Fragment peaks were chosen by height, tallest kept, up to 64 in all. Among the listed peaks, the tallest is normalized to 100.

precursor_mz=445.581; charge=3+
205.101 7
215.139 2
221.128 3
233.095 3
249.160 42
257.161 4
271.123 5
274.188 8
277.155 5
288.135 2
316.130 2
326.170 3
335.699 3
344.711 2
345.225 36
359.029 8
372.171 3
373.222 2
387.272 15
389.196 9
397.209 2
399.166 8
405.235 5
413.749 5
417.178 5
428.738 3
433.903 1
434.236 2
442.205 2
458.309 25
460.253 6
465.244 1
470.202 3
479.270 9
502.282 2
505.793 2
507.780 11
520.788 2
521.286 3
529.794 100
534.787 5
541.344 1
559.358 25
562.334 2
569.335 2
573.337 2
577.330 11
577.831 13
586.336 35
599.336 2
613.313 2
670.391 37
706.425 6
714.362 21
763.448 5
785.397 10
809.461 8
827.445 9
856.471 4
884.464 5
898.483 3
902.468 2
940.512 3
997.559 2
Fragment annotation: {"internal-TM-CO": 205.101, "internal-LT": 215.139, "internal-TM": 233.095, "a2": 249.160, "y2-NH3": 257.161, "y2": 274.188, "b2": 277.155, "internal-PID": 326.170, "y6^2": 335.699, "y3": 345.225, "internal-TMR": 389.196, "internal-PIDA": 397.209, "y7-NH3^2": 405.235, "y7^2": 413.749, "y4": 460.253, "y8^2": 479.270, "internal-LTMR": 502.282, "y9-H2O^2": 520.788, "y9^2": 529.794, "y5": 573.337, "y10-H2O^2": 577.330, "y10-H2O^2+i": 577.831, "y10^2": 586.336, "y6": 670.391, "y7-NH3": 809.461, "y8-NH3": 940.512}
Rank 1: YLTMRPIDAVR
Reliability: 99%
Mods: none; Chemical formula: C59H99N17O16S; Monoisotopic mass: 1333.7176 Da; Intensity explained: 63%; Backbone bonds with an ion: 9 of 10; Neutral mass: 1333.721 Da; Order not shown by the fragments: V10-R11

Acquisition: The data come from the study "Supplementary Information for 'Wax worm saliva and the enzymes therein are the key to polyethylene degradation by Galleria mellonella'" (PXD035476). Organism: Galleria mellonella. Experimental condition: material: saliva; time: larva; medium: beeswax. Digestion protease: trypsin. Spectra from Q Exactive HF.